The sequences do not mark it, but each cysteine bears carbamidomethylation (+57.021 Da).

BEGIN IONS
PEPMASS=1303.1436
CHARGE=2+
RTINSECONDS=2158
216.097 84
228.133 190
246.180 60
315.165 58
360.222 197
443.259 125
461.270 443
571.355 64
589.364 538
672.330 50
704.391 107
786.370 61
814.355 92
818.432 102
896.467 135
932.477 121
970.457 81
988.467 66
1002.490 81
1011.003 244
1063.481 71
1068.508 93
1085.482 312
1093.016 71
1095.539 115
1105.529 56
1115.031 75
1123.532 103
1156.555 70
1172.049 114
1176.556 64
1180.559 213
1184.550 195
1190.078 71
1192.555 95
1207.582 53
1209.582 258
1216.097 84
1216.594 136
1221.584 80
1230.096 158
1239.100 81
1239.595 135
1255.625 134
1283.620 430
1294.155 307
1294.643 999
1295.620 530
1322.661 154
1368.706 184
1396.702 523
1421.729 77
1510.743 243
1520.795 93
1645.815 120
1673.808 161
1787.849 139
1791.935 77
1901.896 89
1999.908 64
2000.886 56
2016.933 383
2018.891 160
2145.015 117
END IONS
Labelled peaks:
y5 589.364
b12 1396.702
y4 461.270
b11 1283.620
b17 2016.933
b9 1085.482
y10 1209.582
y17^2 1011.003
b13 1510.743
b20^2 1180.559
y3 360.222
b10 1184.550
b2 228.133
a12 1368.706
b14 1673.808
b21^2 1230.096
y11 1322.661
b15 1787.849
y15^2 896.467
a11 1255.625
y4-H2O 443.259
y8 932.477
a14 1645.815
b18 2145.015
y9 1095.539
b20-NH3^2 1172.049
y6 704.391
b19^2 1123.532
y7 818.432
y10-NH3 1192.555
y13 1520.795
y18^2 1068.508
b7 814.355
b16 1901.896
internal-TN 216.097
y17-NH3^2 1002.490
b8 970.457
b21-NH3^2 1221.584
y15 1791.935
y12 1421.729
b19-NH3^2 1115.031
a10 1156.555
y5-H2O 571.355
b17-NH3 1999.908
y2 246.180
internal-TNV 315.165
Assignment: LNLEDNDRDVVINYNNDKTNVK
ID confidence: 0.99
Modifications: none; Theoretical neutral mass: 2604.2780 Da; Matched intensity: 71%; Cleavages seen: 18 of 21; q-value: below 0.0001; Taxon: Phaeodactylum tricornutum; Neutral mass: 2604.273 Da

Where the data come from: The specimen is from Phaeodactylum tricornutum. Conditions of this sample: material: cells. Digested with trypsin. The data come from Q Exactive Plus.